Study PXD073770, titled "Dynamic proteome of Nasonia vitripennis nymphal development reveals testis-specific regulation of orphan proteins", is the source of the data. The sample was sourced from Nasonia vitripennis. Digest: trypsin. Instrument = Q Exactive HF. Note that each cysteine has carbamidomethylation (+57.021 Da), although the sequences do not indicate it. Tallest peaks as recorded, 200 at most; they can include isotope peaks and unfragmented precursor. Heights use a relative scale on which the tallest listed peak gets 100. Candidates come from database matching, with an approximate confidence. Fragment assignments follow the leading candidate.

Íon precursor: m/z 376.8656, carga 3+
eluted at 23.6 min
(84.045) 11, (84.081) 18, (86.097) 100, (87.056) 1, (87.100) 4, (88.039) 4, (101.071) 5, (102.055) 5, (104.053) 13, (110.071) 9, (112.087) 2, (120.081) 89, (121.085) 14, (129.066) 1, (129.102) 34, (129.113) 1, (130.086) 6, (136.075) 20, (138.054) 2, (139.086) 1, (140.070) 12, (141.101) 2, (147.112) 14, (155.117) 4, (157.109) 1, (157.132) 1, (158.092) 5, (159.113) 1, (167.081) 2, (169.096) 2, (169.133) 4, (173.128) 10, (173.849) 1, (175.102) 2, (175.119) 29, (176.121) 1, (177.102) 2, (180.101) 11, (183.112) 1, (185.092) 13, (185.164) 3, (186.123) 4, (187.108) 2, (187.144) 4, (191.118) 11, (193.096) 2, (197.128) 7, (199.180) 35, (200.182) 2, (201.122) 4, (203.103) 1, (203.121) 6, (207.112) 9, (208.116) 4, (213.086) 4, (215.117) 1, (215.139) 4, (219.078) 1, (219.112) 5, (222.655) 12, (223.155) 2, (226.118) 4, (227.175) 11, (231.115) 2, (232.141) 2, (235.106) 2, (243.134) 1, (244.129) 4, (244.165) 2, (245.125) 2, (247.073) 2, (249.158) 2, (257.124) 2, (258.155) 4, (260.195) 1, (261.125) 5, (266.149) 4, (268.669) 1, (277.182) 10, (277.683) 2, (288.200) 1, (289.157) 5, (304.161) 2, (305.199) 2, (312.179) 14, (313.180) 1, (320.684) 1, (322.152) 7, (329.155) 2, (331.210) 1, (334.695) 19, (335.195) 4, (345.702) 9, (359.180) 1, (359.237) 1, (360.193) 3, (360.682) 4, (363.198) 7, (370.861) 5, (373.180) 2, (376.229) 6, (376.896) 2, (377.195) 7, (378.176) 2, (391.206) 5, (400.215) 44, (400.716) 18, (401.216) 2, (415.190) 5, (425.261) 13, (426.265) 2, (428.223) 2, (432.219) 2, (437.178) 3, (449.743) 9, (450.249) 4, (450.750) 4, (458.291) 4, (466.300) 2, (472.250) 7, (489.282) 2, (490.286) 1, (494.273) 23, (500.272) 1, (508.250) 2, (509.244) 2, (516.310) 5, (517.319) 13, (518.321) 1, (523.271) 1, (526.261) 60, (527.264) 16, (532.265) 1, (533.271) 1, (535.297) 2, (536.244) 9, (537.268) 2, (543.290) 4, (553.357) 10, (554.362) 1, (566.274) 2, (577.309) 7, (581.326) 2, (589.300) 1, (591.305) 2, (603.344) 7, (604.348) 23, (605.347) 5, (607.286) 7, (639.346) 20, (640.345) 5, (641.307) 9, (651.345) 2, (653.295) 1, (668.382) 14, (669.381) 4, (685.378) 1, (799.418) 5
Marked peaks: y1 +R (175.119) | y2 +H (312.179) | y3 +I (425.261) | y4 +K (553.357) | y4 2+ (277.182) | y5 +D (668.382) | y5 2+ (334.695) | y6 +M (799.418) | y6 2+ (400.215) | y8 2+ +TV (500.272) | y1-H2O (157.109) | y1-NH3 (158.092) | y4-NH3 2+ (268.669) | y6-H2O 2+ (391.206) | b2-H2O (213.086) | a1 (102.055) | a2 (203.103) | parent-H2O 3+ (370.861) | int(DKIH) (494.273) | immonium E-H2O (84.045) | immonium K-NH3 (84.081) | immonium L/I (86.097) | immonium D (88.039) | immonium M (104.053) | immonium H (110.071) | immonium R-NH3 (112.087) | immonium R (129.113) | immonium L/I isotope (87.100) | y1 isotope (176.121) | y4 2+ isotope (277.683) | y2 isotope (313.180) | y5 2+ isotope (335.195) | y6 2+ isotope (400.716) | y6 2+ 2nd isotope (401.216) | y3 isotope (426.265) | y4 isotope (554.362) | y5 isotope (669.381)
Putative peptide: ETVMDKIHR
Posterior probability: 99%
Elemental formula: C47H81N15O15S
Error: -0.7 ppm
Explained intensity: 35%
Bond coverage: 7 of 8
Observed mass: 1127.575 Da
Order taken from the database: T2-V3